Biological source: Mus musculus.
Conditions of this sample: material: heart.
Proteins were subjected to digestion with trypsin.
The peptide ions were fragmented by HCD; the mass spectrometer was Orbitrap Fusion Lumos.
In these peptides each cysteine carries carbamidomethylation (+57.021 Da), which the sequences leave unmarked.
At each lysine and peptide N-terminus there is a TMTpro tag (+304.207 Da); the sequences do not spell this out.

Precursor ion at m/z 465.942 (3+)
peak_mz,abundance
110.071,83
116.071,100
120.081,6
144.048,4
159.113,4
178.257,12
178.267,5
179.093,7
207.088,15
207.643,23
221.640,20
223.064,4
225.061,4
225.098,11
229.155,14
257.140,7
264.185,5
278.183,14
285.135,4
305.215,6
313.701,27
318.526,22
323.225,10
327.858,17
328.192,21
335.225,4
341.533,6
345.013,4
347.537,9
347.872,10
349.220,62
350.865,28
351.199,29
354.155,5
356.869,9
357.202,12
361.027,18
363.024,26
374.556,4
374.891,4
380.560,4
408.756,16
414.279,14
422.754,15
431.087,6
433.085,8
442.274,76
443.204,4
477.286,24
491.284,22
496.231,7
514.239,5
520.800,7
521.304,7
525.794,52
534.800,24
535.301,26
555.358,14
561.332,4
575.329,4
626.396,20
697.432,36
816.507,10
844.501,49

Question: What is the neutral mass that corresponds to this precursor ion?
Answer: That works out to 1394.804 Da: (m/z − 1.00728) × 3.

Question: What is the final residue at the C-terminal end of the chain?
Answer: That is proline (P).

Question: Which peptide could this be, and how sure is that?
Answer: HIAAFHSVLP 0.99

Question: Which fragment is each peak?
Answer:
110.071,immonium H
116.071,y1
120.081,immonium F
207.088,int(HS-H2O)
221.640,b1++
225.098,int(HS)
229.155,y2
257.140,int(FH-CO)
278.183,b2++
285.135,int(FH)
305.215,whole tag
313.701,b3++
349.220,b4++
414.279,a1
422.754,b5++
442.274,b1
443.204,int(AFHS)
491.284,b6++
525.794,b7-H2O++
534.800,b7++
535.301,b7++ M+1
555.358,b2
575.329,b8-H2O++
626.396,b3
697.432,b4
816.507,a5
844.501,b5

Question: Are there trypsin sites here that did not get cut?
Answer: Zero.

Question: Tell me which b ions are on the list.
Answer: b1, b2, b3, b4, b5, b6 and b7.